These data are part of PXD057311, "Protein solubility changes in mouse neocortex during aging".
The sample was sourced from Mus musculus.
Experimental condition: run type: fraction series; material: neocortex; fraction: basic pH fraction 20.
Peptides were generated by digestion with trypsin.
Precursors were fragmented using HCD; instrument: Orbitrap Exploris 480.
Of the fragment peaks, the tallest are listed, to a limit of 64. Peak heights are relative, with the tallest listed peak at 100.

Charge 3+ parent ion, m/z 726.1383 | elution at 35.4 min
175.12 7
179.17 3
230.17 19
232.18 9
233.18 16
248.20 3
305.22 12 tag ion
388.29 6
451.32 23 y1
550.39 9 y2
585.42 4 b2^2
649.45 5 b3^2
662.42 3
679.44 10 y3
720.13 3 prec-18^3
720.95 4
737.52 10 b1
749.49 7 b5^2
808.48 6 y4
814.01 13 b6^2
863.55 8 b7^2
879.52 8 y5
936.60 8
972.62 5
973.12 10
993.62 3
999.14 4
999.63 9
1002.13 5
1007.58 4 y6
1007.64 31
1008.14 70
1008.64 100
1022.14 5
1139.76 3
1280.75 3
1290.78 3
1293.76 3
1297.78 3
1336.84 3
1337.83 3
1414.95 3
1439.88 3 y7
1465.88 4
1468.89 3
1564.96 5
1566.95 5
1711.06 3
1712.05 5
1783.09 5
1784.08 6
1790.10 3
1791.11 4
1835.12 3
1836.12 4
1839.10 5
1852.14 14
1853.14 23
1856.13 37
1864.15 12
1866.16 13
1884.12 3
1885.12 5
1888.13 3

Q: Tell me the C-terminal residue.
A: K (lysine).

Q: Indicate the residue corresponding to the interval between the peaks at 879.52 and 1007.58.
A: The step is 128.06; glutamine (Q) has residue mass 128.06 and matches it.

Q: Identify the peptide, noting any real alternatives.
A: [+304.2071]-K[+304.2071]K[+304.2071]QAEEVK[+304.2071], probability 0.99

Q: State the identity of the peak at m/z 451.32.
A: The peak at m/z 451.32 is assigned to y1, which represents the last residue (K), charge 1+.

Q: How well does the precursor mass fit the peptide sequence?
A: Calc. m/z 726.1317, error +9.1 ppm.

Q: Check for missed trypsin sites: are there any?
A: The chain stayed uncut after K1 and K2, which makes 2.

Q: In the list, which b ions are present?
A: b1, b2, b3, b5, b6 and b7.